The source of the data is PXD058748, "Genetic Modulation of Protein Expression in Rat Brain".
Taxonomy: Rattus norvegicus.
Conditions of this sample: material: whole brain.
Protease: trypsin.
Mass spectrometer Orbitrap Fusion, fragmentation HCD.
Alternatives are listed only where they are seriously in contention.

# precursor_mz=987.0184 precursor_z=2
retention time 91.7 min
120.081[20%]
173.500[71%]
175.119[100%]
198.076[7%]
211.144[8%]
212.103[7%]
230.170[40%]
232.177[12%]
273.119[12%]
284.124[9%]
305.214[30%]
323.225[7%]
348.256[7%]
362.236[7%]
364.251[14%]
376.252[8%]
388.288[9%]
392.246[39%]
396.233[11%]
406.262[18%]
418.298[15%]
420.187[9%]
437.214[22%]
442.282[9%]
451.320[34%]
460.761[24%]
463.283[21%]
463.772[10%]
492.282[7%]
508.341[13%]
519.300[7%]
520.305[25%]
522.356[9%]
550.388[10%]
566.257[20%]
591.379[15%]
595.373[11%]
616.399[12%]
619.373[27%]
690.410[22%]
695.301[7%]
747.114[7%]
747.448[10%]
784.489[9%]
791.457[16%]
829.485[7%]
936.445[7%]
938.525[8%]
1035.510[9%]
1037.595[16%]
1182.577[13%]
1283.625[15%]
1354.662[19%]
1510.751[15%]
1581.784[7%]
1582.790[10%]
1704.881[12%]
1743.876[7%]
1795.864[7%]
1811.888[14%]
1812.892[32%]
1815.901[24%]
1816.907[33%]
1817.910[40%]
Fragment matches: 175.12 (y1+); 437.21 (y3+); 566.26 (y4+); 695.30 (y5+); 936.45 (y7+); 1035.51 (y8+); 1182.58 (y9+); 1283.63 (y10+); 1354.66 (y11+); 1510.75 (y13+); 1581.78 (y14+); 392.25 (b1+); 463.28 (b2+); 520.31 (b3+); 619.37 (b4+); 690.41 (b5+); 791.46 (b6+); 938.53 (b7+); 1037.60 (b8+); 273.12 (y2-NH3+); 420.19 (y3-NH3+); 364.25 (a1+); 591.38 (a4+); 120.08 (F immonium); 305.21 (tag ion); 1582.79 (y14+ isotope)
Peptide call: (tmtpro)-SAGVATFVIQEEFDR - moderate, 80%; or (tmtpro)-SAGVATFVLQEEFDR - very low, 20%
I/L variants: identical fragment masses.
Observed mass: 1972.022 Da